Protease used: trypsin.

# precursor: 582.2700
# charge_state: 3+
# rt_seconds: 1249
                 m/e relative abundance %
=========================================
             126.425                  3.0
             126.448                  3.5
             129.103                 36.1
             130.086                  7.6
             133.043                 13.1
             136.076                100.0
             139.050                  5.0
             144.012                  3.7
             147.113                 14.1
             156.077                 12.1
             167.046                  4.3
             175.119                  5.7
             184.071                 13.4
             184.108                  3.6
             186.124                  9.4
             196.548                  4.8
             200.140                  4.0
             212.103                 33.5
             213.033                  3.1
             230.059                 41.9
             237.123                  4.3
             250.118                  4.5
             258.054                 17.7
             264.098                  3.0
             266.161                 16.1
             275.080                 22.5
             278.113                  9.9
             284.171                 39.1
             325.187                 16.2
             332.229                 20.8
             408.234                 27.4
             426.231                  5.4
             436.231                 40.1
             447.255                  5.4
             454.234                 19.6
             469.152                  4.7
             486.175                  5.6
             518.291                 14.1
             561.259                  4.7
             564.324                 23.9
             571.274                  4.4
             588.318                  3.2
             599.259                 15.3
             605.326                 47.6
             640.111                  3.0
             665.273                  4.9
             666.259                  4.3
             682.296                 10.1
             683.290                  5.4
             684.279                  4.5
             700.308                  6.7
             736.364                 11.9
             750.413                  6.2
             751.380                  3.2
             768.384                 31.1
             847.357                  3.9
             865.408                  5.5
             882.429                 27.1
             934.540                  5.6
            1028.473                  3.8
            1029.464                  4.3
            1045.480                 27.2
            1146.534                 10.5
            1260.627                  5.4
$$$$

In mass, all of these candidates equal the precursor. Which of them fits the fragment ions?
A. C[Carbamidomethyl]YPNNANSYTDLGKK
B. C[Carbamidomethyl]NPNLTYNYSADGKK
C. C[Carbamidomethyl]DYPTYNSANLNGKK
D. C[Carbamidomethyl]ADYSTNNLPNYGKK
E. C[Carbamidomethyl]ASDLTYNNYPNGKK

B, that is, C[Carbamidomethyl]NPNLTYNYSADGKK. Count of matched b and y ions: 2 for A, 12 for B, 3 for C, 2 for D and 2 for E.

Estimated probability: 99%
Identified fragments:
136.076  Y immonium
605.326  y6
129.103  y1-H2O
212.103  internal-NP
768.384  y7
882.429  y8
275.080  b2
332.229  y3
258.054  b2-NH3
325.187  internal-PNL
599.259  b5
518.291  y5
147.113  y1
133.043  a1
1146.534  y10
682.296  b6-H2O
278.113  internal-YN
186.124  internal-GK
130.086  y1-NH3
700.308  b6
486.175  b4
865.408  y8-NH3
426.231  internal-PNLT
447.255  y4
469.152  b4-NH3
250.118  internal-YN-CO
1028.473  y9-NH3
184.108  internal-NP-CO